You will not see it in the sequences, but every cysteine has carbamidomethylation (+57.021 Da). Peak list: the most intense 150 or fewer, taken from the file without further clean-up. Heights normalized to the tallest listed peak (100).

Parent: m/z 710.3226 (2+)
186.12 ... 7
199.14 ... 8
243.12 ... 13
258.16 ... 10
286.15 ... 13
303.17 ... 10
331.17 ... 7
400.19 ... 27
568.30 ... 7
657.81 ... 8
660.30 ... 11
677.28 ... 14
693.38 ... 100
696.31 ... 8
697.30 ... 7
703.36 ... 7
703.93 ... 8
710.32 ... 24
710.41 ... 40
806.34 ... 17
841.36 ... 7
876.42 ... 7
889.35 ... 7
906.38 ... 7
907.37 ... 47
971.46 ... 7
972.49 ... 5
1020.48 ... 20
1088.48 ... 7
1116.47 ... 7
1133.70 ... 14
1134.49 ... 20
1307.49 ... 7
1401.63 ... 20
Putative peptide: VWNITEGSDDQR
Probability: 0.50
Alternatives: VWNLTEGSDDQR - 0.50
These differ only by I and L, which have the same mass.
Observed mass: 1418.631 Da
What each peak is, assuming the first:
y8 907.37
b3 400.19
prec++ 710.32
y9 1020.48
y10 1134.49
y7 806.34
y6 677.28
b2 286.15
a2 258.16
y2 303.17
y8-H2O 889.35
y10-H2O 1116.47

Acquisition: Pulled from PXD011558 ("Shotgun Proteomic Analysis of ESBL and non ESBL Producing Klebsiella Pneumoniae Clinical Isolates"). Source species: Klebsiella pneumoniae subsp. pneumoniae KP5-1. Peptides were generated by digestion with trypsin. Instrument used: TripleTOF 5600.